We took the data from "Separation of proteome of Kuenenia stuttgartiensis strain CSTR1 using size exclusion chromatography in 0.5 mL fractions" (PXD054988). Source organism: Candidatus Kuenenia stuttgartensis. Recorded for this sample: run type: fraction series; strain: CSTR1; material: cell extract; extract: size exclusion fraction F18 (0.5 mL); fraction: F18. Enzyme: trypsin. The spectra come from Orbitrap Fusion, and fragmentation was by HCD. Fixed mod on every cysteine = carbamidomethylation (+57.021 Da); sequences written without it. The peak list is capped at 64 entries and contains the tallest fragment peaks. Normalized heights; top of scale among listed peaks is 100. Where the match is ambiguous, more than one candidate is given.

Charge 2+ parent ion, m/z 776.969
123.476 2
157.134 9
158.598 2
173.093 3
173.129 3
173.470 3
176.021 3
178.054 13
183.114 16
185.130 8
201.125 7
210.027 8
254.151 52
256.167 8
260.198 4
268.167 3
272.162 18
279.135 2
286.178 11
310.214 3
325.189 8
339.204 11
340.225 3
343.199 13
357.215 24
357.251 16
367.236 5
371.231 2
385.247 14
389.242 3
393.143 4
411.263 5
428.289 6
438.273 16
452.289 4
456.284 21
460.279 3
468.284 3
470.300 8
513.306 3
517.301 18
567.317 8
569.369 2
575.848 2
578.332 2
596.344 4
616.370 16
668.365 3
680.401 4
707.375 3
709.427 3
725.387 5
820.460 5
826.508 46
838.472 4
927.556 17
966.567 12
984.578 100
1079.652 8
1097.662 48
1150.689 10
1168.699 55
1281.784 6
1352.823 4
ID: VTAIAIGTPIVGAEIK
Probability correct: 99%
Alternative assignments: n/a
Modifications: none; Formula: C71H125N17O21; Calculated mass: 1551.9236 Da; Intensity explained: 85%; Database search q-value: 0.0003; Measured neutral mass: 1551.923 Da
Peaks accounted for: 984.578 = y10 | 1168.699 = y12 | 254.151 = b3-H2O | 1097.662 = y11 | 826.508 = y8 | 357.215 = int(TAIA) | 456.284 = b5 | 272.162 = b3 | 517.301 = y5 | 927.556 = y9 | 357.251 = a4 | 183.114 = b2-H2O | 616.370 = y6 | 438.273 = b5-H2O | 385.247 = b4 | 343.199 = int(AIGT) | 966.567 = y10-H2O | 286.178 = int(TAI) | 1150.689 = y12-H2O | 157.134 = int(AI-CO) | 1079.652 = y11-H2O | 185.130 = int(AI) | 256.167 = int(AIA) | 567.317 = int(PIVGAE) | 201.125 = b2 | 1281.784 = y13 | 428.289 = a5 | 411.263 = int(TPIV) | 367.236 = b4-H2O | 1352.823 = y14 | 260.198 = y2 | 460.279 = y4 | 389.242 = y3 | 173.129 = a2 | 173.093 = int(TA) | 268.167 = int(TAI-H2O) | 310.214 = int(PIV) | 709.427 = b8-H2O | 569.369 = b6 | 575.848 = y12-H2O²⁺ | 371.231 = y3-H2O